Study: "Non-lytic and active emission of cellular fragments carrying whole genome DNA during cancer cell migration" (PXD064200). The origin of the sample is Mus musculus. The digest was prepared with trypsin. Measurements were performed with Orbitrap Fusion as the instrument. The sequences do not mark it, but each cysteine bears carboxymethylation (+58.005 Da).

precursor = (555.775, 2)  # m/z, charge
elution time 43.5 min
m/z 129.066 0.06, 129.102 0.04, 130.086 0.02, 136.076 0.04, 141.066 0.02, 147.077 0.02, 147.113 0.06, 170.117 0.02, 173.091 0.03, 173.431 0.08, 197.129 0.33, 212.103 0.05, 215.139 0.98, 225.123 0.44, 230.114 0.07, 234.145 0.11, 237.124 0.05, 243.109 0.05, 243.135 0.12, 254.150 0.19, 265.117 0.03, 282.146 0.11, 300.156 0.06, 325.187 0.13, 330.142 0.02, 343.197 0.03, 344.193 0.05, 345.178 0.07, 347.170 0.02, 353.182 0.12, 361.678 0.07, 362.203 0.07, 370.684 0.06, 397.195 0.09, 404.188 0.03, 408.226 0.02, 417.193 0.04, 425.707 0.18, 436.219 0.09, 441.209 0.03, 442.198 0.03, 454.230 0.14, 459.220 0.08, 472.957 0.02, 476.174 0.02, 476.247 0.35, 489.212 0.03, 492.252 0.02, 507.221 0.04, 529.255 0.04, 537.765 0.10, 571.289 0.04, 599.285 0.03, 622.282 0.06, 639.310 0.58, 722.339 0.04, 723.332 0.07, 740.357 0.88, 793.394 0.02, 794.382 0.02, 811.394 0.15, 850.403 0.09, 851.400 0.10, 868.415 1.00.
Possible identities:
  ELGATYNQSK	almost certain
Mods: none
Molecular formula: C47H75N13O18
Intensity explained: 83%
Cleavages seen: 8 of 9
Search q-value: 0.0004
Precursor neutral mass: 1109.535 Da
Order taken from the database: E1-L2
Fragment assignments: int GA = 129.066 | y1-H2O = 129.102 | y1-NH3 = 130.086 | immonium Y = 136.076 | y1 = 147.113 | int AT = 173.091 | int GAT-H2O = 212.103 | a2 = 215.139 | b2-H2O = 225.123 | int GAT = 230.114 | y2 = 234.145 | int TY-CO = 237.124 | int NQ = 243.109 | b2 = 243.135 | int TY = 265.117 | b3-H2O = 282.146 | b3 = 300.156 | int NQS = 330.142 | int LGAT = 343.197 | y3-H2O = 344.193 | y3-NH3 = 345.178 | b4-H2O = 353.182 | y6-H2O++ = 361.678 | y3 = 362.203 | y6++ = 370.684 | y7-H2O++ = 397.195 | y8-H2O++ = 425.707 | b5-H2O = 454.230 | y4-NH3 = 459.220 | y4 = 476.247 | int TYNQ = 507.221 | y5-NH3 = 622.282 | y5 = 639.310 | y6-H2O = 722.339 | y6-NH3 = 723.332 | y6 = 740.357 | y7 = 811.394 | y8-H2O = 850.403 | y8-NH3 = 851.400 | y8 = 868.415